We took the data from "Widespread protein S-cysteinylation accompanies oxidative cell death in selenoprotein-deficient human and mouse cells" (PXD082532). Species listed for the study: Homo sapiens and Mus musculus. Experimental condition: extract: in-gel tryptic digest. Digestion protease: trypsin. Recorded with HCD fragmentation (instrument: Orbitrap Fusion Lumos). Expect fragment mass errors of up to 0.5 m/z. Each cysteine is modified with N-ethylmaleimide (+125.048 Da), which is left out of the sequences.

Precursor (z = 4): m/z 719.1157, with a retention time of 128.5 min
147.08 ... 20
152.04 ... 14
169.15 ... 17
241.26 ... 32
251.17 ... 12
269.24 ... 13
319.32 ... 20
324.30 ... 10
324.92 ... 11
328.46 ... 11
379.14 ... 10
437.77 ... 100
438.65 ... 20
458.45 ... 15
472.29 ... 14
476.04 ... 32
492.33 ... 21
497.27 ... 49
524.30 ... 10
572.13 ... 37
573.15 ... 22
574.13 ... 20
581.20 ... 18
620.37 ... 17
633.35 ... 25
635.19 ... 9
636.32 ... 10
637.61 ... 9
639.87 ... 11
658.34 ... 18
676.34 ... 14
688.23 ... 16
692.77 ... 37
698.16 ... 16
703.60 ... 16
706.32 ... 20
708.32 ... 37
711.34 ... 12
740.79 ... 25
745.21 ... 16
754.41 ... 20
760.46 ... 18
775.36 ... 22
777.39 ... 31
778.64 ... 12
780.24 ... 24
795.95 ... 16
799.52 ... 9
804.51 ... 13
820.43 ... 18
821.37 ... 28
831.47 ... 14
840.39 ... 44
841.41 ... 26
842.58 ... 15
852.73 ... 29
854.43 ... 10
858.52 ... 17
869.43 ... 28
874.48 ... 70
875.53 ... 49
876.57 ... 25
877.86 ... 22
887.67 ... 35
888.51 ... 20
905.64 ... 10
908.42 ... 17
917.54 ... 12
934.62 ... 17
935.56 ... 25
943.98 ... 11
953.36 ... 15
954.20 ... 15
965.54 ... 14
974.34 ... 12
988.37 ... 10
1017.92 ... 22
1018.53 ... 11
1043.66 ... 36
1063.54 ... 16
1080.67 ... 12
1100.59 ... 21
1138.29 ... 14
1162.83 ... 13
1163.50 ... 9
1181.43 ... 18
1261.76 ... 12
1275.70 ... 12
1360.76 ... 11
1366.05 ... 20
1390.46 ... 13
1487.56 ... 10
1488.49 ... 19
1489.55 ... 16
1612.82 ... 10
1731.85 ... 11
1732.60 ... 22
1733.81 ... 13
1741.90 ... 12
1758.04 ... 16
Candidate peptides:
  [Acetyl]-LICCDILDVLDKHLIPAANTGESK 90%
Chemical formula: C126H205N31O41S2; Intensity explained: 34%; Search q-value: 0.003; Residues whose order the peaks leave open: L1-I2, C4-D5, L7-D8, V9-L10, D11-H13, N19-S23
Matched peaks: 147.08 (y1), 241.26 (a2), 251.17 (b2-H2O), 269.24 (b2), 437.77 (y9²⁺), 497.27 (b3), 635.19 (y6), 706.32 (y7), 740.79 (y14²⁺), 760.46 (y8-NH3), 777.39 (y8), 840.39 (b5), 841.41 (b5+i), 869.43 (y22³⁺), 874.48 (y9), 875.53 (y9+i), 887.67 (b13²⁺), 943.98 (b14²⁺), 953.36 (b6), 1017.92 (y19²⁺), 1100.59 (y11), 1163.50 (b8-H2O), 1181.43 (b8)